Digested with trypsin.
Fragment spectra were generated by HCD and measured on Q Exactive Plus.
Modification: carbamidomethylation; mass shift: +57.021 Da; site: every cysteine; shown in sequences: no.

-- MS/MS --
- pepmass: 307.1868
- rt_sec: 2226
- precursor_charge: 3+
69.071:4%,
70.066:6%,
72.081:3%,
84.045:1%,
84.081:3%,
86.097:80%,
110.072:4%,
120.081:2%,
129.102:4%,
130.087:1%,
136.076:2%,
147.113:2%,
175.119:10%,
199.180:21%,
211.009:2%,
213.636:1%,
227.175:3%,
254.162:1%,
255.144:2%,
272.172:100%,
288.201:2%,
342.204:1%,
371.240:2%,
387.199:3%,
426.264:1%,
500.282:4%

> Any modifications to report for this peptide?
No modification to report.

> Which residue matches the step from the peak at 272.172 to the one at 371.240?
Taking the difference yields 99.068, in agreement with valine (V), residue mass 99.068.

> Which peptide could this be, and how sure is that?
LLNHAVPR
Assignment confidence: high

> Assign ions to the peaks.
[(70.066, "Imm-P"), (72.081, "Imm-V"), (86.097, "Imm-L/I"), (110.072, "Imm-H"), (175.119, "y1"), (199.180, "a2"), (227.175, "b2"), (254.162, "y2-H2O"), (255.144, "y2-NH3"), (272.172, "y2"), (371.240, "y3")]

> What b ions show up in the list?
b2.

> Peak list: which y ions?
y1, y2 and y3.

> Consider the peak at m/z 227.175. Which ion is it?
At m/z 227.175 the ion is b2, which denotes the first 2 residues (LL), charge 1+.

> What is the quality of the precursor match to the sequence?
With a calculated m/z of 307.1873, the error comes to -1.5 ppm.